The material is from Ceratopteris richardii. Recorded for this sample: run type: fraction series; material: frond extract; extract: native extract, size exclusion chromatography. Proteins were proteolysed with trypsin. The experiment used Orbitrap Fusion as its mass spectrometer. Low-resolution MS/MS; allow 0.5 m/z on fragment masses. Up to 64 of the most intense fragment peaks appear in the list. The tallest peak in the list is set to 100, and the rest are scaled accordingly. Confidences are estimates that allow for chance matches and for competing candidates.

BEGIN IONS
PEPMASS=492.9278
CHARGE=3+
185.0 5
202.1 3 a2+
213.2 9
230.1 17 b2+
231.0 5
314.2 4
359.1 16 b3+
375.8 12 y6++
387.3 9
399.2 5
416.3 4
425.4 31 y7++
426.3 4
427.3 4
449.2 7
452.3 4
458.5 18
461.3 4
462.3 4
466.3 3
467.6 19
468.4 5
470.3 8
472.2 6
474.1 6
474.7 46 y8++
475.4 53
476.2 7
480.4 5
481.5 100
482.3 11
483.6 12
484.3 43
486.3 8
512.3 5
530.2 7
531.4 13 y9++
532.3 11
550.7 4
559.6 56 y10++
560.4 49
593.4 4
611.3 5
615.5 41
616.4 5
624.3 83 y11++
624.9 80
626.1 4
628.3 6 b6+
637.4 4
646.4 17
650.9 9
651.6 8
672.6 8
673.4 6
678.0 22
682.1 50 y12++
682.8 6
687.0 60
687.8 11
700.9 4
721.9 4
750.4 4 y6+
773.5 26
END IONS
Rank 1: NDEGLVVNTYKPK
Estimated confidence: high
Other contenders: nothing close
Modified residues: none | Molecular formula: C65H105N17O22 | Calculated monoisotopic mass: 1475.7620 Da | Error: -0.3 ppm | Explained intensity: 30% | Bond coverage: 7 of 12 | Taxon: Ceratopteris richardii | Measured neutral mass: 1475.762 Da | Order taken from the database: N8-K13